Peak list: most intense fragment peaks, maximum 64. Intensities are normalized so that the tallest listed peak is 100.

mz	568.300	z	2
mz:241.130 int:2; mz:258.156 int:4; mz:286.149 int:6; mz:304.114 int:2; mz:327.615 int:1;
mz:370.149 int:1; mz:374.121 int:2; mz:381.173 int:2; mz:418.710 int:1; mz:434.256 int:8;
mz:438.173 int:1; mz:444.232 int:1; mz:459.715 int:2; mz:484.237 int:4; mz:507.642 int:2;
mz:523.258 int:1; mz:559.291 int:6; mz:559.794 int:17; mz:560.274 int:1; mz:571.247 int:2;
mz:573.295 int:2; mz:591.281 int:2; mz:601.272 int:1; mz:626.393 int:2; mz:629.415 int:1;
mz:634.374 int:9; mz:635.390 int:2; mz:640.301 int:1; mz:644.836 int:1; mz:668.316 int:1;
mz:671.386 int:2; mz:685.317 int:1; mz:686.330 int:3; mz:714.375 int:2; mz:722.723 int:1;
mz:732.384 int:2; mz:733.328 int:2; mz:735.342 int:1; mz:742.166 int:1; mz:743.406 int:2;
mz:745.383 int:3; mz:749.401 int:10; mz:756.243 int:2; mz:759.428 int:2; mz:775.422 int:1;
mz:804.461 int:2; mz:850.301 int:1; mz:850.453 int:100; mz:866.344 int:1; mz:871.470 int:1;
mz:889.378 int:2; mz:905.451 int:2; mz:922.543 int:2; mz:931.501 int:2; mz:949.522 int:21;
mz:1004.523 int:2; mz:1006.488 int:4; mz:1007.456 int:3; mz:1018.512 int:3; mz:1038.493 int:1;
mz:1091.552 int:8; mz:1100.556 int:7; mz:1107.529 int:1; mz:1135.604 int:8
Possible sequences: {"WVTDSISSLK": 0.99}
Measured neutral mass: 1134.585 Da
Order not shown by the fragments: S5-I6, S7-K10
Identified fragments: a2 258.156; TDS internal 304.114; y4 434.256; precursor-H2O++ 559.291; precursor-NH3++ 559.794; b5-H2O 571.247; y6 634.374; y7-NH3 732.384; y7 749.401; y8 850.453; y9-H2O 931.501; y9 949.522

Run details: The sample under study is from Sus scrofa domesticus. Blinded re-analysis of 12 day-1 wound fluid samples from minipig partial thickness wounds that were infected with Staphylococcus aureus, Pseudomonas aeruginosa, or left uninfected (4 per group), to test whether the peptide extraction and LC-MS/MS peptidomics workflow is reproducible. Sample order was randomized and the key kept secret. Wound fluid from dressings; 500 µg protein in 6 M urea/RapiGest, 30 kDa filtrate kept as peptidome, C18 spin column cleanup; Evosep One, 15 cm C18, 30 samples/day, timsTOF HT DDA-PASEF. Sample conditions: material: wound fluid from dressing; time: 24 hours post infection (day 1); extract: endogenous peptides (30 kDa filtrate). Digestion: trypsin. Acquisition instrument: timsTOF HT.